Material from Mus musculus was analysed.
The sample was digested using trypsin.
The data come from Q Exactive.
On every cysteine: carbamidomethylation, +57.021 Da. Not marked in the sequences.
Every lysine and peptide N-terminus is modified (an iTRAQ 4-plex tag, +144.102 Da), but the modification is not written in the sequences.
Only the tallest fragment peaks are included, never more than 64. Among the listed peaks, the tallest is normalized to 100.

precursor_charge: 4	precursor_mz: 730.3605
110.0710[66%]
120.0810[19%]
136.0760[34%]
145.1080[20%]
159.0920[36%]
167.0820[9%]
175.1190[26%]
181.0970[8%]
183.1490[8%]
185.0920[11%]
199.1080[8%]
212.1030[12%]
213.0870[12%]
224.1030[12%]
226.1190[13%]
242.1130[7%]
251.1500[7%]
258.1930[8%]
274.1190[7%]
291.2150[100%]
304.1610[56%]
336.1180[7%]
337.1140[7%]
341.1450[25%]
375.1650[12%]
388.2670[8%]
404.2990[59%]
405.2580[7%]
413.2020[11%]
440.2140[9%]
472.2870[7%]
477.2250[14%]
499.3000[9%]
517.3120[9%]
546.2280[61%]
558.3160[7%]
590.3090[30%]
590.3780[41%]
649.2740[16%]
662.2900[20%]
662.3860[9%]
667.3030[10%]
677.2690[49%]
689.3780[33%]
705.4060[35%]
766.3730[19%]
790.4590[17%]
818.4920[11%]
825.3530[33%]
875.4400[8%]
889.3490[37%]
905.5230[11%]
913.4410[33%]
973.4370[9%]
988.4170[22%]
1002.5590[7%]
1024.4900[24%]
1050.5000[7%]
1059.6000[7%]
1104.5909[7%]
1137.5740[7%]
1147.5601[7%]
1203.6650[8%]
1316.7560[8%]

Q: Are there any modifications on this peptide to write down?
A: Negative.

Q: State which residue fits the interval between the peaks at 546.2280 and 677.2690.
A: A difference of 131.0410 is observed; it matches methionine (M), residue mass 131.0405.

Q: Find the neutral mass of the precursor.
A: 2917.413 Da, from (m/z − 1.00728) × 4.

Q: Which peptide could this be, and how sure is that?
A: DDGNMPDVPSHPQDPLGPSLDWLK, almost certain, 99%

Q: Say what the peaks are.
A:
mz,ion
291.2150,y1
110.0710,immonium H
546.2280,b4
404.2990,y2
677.2690,b5
590.3780,y3
889.3490,b7
159.0920,immonium W
705.4060,y4
825.3530,b14²⁺
341.1450,PQD internal
988.4170,b8
662.2900,PSHPQD internal
145.1080,tag ion
649.2740,a5
226.1190,PQ internal
375.1650,b2
224.1030,GPS-H2O internal
213.0870,PD internal
185.0920,PS internal
413.2020,PSLD internal
905.5230,y6
818.4920,y5
167.0820,PS-H2O internal
242.1130,GPS internal
1059.6000,y8

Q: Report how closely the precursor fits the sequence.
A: The mass error is -1.1 ppm, as the calculated m/z is 730.3613.

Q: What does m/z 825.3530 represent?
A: The peak at m/z 825.3530 belongs to b14²⁺, i.e. the first 14 residues (DDGNMPDVPSHPQD), charge 2+.

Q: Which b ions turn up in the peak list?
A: b2, b4, b5, b7, b8 and b14.

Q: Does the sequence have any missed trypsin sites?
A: No.